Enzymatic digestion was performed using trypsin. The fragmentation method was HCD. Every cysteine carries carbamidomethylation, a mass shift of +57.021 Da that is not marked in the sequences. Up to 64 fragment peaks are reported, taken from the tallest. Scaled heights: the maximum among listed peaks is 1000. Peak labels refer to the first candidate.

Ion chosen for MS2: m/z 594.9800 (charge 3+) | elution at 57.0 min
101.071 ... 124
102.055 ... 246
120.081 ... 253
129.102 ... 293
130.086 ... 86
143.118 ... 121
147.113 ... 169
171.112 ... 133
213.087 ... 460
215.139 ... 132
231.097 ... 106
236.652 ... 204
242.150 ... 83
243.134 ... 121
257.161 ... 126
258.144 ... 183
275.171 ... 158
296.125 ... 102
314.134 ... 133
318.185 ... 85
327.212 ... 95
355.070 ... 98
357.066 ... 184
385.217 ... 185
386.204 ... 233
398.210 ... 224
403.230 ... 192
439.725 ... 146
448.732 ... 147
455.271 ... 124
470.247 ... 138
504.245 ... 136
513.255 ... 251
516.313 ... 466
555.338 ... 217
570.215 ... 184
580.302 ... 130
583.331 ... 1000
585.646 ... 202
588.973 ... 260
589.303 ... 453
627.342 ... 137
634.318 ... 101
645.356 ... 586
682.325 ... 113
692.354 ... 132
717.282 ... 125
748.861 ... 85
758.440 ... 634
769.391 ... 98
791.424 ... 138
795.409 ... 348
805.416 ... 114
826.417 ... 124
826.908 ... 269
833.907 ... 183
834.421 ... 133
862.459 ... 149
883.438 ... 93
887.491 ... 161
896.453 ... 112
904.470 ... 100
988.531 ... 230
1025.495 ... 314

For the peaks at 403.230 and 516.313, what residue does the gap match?
Subtraction gives 113.083, which matches the residue mass of leucine or isoleucine (L/I) (113.084).

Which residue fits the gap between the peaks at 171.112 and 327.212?
Spacing 156.100 -> arginine (R), residue mass 156.101.

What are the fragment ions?
ion	m/z
imm. Q	101.071
imm. E	102.055
y1-H2O	129.102
y1-NH3	130.086
a2	143.118
y1	147.113
b2	171.112
internal-PD	213.087
internal-EL-CO	215.139
internal-TE	231.097
internal-IQ	242.150
internal-EL	243.134
y2-H2O	257.161
y2-NH3	258.144
y2	275.171
internal-PDT-H2O	296.125
internal-PDT	314.134
b3	327.212
y3-H2O	385.217
y3-NH3	386.204
b7++	398.210
y3	403.230
b8-H2O++	439.725
b8++	448.732
b4	455.271
internal-GRQQ	470.247
b9-H2O++	504.245
b9++	513.255
y4	516.313
a5	555.338
b5	583.331
prec-H2O+++	588.973
prec-NH3+++	589.303
y5-H2O	627.342
b11++	634.318
y5	645.356
y6	758.440
b7	795.409
y14-H2O++	826.417
y14-NH3++	826.908
b8	896.453
y8	988.531
b9	1025.495

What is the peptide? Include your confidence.
* LGRQQPDTELEIQQK (prob. 0.99)

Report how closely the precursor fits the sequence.
The expected m/z is 594.9830, making the error -5.0 ppm.